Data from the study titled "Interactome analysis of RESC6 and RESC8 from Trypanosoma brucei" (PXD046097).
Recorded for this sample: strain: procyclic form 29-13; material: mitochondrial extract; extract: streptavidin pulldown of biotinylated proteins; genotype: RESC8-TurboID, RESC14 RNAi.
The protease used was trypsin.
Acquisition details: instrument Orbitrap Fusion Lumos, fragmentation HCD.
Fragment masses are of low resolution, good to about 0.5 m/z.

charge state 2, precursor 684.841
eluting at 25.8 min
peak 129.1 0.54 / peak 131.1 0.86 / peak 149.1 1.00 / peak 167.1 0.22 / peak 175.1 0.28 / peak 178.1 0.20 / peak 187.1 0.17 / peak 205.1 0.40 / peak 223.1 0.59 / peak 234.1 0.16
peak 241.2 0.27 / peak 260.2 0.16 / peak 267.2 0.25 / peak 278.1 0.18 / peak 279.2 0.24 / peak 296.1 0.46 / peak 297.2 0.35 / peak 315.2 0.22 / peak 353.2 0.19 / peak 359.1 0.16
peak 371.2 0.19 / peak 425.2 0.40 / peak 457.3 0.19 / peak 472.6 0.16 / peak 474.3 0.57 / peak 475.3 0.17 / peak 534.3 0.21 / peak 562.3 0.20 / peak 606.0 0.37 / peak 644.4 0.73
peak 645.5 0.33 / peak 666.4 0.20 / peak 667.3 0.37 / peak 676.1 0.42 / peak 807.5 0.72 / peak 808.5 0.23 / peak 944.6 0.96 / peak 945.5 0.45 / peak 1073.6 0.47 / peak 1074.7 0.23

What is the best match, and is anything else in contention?
GTHEHYGIPTTR (0.99)

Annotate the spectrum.
131.1 = a2, 175.1 = y1, 278.1 = b3-H2O, 279.2 = b3-NH3, 296.1 = b3, 425.2 = b4, 457.3 = y4-NH3, 474.3 = y4, 475.3 = y4 isotope, 534.3 = a5, 562.3 = b5, 606.0 = y10++, 644.4 = y6, 645.5 = y6 isotope, 676.1 = precursor-H2O++, 807.5 = y7, 808.5 = y7 isotope, 944.6 = y8, 945.5 = y8 isotope, 1073.6 = y9, 1074.7 = y9 isotope

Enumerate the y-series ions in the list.
y1, y4, y6, y7, y8, y9 and y10.

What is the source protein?
serine C-palmitoyltransferase (Tb04.5E12.470, Q580D0), residues 298 to 309.

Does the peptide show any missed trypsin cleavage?
Zero.

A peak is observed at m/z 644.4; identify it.
Ion y6 is the peak at m/z 644.4: the last 6 residues (GIPTTR), charge 1+.